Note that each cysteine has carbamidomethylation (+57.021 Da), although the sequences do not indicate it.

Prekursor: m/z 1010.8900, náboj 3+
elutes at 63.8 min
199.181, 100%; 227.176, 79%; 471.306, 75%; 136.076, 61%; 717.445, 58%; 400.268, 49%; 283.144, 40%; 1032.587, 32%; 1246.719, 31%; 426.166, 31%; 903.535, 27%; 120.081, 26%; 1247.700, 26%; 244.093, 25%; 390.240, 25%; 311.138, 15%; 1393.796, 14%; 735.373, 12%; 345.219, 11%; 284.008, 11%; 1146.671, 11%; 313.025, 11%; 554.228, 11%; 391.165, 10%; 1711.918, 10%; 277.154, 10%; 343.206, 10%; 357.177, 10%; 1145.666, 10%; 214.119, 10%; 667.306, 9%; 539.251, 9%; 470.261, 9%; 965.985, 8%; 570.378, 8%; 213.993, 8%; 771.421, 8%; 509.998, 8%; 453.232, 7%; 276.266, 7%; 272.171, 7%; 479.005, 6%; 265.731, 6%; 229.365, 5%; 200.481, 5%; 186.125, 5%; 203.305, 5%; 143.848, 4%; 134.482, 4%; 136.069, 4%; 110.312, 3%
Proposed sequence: IIYFDQILVNVGNFFTLESVFVAPRK as its M+1 isotope, high
Modifications: none; Calculated mass: 3028.6426 Da; Matched intensity: 81%; Source protein: Cerebellin-4 (CBLN4, Q9NTU7); Neutral mass: 3029.648 Da (M+1 peak)
Peaks accounted for: 120.081 [Imm-F] | 136.076 [Imm-Y] | 186.125 [VN-CO internal] | 199.181 [a2+] | 214.119 [VN internal] | 227.176 [b2+] | 244.093 [DQ internal] | 277.154 [IY internal] | 283.144 [YF-CO internal] | 311.138 [YF internal] | 357.177 [DQI internal] | 390.240 [b3+] | 391.165 [FDQ internal] | 400.268 [y3+] | 426.166 [YFD internal] | 470.261 [DQIL internal] | 471.306 [y4+] | 539.251 [IYFD internal] | 554.228 [YFDQ internal] | 570.378 [y5+] | 717.445 [y6+] | 903.535 [y8+] | 1032.587 [y9+] | 1145.666 [y10+] | 1146.671 [y10+ 13C] | 1246.719 [y11+] | 1393.796 [y12+] | 1711.918 [y15+]

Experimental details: Species sampled: Homo sapiens. Digestion was done with trypsin. The peptide ions were fragmented by HCD.